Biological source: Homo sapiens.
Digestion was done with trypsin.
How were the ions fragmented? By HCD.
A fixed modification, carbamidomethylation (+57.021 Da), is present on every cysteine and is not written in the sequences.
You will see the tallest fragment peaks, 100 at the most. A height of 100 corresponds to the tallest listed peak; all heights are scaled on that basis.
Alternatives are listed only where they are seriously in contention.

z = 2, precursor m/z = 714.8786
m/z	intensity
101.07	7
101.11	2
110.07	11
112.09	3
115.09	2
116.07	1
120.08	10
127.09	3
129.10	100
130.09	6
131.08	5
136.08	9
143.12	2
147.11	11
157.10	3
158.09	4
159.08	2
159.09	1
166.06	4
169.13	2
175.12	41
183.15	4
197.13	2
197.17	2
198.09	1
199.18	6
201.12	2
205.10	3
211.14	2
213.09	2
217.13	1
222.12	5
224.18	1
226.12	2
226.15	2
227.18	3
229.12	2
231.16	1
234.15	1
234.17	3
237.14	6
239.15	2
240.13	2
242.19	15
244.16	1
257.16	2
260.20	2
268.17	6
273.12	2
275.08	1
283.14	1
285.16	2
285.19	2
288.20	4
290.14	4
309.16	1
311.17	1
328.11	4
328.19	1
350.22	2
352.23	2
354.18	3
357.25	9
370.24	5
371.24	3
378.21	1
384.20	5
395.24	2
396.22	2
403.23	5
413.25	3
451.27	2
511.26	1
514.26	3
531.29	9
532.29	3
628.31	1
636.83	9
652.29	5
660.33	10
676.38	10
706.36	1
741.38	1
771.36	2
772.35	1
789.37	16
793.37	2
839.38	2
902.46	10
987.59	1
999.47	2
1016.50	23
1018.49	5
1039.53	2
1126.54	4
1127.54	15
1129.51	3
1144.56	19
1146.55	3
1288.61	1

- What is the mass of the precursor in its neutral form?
  The value is 1427.743 Da, the product of (m/z − 1.00728) and 2.

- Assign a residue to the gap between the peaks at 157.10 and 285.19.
  Between the peaks lies a gap of 128.09, matching lysine (K), for which the residue mass is 128.09.

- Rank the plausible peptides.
  * [+43.0058]-LKQNLEEQLDR | high, 99%

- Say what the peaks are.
  175.12 → y1
290.14 → y2
403.23 → y3
531.29 → y4
660.33 → y5
789.37 → y6
902.46 → y7
1016.50 → y8
1144.56 → y9
636.83 → y10(2+)
157.10 → b1
285.19 → b2
413.25 → b3
158.09 → y1-17
273.12 → y2-17
514.26 → y4-17
771.36 → y6-18
772.35 → y6-17
999.47 → y8-17
1126.54 → y9-18
1127.54 → y9-17
628.31 → y10-17(2+)
268.17 → b2-17
395.24 → b3-18
396.22 → b3-17
129.10 → a1
706.36 → precursor-17(2+)
201.12 → internal LD-28
229.12 → internal LD
257.16 → internal KQ
101.07 → imm. Q
101.11 → imm. K
112.09 → imm. R-17